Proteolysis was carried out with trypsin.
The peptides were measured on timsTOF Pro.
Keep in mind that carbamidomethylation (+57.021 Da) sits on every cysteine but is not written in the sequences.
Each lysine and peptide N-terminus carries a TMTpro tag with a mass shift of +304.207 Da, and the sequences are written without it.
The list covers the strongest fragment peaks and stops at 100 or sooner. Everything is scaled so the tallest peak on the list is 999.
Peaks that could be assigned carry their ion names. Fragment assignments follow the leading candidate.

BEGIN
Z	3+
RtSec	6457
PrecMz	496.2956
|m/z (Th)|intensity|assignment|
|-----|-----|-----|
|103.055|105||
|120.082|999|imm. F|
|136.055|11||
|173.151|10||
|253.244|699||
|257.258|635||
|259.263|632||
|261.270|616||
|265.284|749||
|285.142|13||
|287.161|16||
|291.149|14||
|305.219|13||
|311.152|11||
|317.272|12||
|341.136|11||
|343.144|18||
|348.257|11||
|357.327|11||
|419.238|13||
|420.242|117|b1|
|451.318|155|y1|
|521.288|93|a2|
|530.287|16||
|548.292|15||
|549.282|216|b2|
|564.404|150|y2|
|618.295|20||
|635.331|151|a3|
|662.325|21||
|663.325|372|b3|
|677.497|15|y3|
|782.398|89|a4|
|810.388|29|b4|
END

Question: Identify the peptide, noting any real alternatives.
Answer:
1) DENFILK (99%)

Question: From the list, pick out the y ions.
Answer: y1, y2 and y3.